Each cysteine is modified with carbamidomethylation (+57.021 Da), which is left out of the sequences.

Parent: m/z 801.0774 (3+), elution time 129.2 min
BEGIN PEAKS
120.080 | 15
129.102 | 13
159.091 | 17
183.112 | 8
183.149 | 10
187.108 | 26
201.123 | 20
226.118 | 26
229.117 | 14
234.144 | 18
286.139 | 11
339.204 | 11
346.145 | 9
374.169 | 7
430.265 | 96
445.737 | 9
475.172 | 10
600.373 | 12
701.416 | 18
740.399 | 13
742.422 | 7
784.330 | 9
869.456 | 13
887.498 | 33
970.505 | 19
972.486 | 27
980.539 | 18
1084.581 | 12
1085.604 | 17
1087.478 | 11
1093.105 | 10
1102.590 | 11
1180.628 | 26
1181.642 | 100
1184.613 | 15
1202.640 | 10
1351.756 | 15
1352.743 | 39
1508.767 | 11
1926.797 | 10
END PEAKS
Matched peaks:
129.102: y1-H2O
159.091: immonium W
201.123: a2
229.117: b2
234.144: y2
286.139: int(IGD)
430.265: y4
600.373: y6
701.416: y7
784.330: b7-H2O
887.498: y8
1084.581: y10-H2O
1087.478: b10
1102.590: y10
Interpretation: EVVTDEEIGDIVSQWTGIPVSK
Chance of being right: 90%
Not ruled out: none
Modified residues: none
Monoisotopic mass: 2400.2060 Da
Matched intensity: 38%
Cleavages seen: 8 of 21
From protein: Chaperone protein ClpB (clpB, Q99VB5)
Position in protein: 533-554
Stretches of unproven order: E1-V2, V3-D10, I11-V12, S13-Q14, G17-I18, P19-V20, S21-K22

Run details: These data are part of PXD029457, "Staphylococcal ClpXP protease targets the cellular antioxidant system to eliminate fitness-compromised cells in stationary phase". Derived from Staphylococcus aureus. Digestion was done with trypsin. The mass spectrometer was Orbitrap Fusion Lumos.